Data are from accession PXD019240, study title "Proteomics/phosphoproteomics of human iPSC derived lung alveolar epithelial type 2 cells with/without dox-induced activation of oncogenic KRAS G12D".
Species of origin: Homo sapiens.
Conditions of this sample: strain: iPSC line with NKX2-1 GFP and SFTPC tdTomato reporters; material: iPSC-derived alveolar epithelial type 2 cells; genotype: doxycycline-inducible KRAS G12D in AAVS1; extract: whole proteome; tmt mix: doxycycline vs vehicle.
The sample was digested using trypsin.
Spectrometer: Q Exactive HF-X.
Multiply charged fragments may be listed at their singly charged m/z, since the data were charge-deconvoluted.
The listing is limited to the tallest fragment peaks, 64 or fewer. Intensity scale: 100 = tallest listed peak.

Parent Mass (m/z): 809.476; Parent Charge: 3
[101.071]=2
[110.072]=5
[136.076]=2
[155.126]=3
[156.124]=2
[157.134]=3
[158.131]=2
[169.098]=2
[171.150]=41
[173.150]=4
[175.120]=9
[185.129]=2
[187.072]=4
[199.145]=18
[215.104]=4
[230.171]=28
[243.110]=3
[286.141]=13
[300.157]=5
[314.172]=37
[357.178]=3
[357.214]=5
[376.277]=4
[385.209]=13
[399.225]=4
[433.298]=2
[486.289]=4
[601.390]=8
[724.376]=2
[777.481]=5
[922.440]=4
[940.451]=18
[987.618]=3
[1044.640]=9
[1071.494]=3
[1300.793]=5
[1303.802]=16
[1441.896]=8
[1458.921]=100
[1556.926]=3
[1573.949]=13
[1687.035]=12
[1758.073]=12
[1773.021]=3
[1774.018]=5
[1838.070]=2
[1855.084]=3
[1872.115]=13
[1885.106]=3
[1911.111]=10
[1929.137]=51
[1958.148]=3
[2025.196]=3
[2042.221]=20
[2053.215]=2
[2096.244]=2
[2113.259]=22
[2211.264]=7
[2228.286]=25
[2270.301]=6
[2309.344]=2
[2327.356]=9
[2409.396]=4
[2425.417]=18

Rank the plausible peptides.
#1 VVDALGNAIDGK[+229.1629]GPIGSK[+229.1629]TR: firm

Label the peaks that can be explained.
{"y1": 175.120, "y5": 777.481, "y7": 987.618, "y8": 1044.640, "y10": 1458.921, "y11": 1573.949, "y12": 1687.035, "y13": 1758.073, "y14": 1872.115, "y15": 1929.137, "y16": 2042.221, "y17": 2113.259, "y18": 2228.286, "y19": 2327.356, "b2": 199.145, "b3": 314.172, "b4": 385.209, "y10-NH3": 1441.896, "y11-NH3": 1556.926, "y14-NH3": 1855.084, "y15-H2O": 1911.111, "y16-NH3": 2025.196, "y17-NH3": 2096.244, "y18-NH3": 2211.264, "y19-H2O": 2309.344, "a2": 171.150, "a4": 357.214, "int. AL-CO": 157.134, "int. AL": 185.129, "int. DA": 187.072, "int. VD": 215.104, "int. GNA": 243.110, "int. VDA": 286.141, "int. DAL": 300.157, "int. DALG": 357.178, "int. VDAL": 399.225, "cleaved tag": 230.171}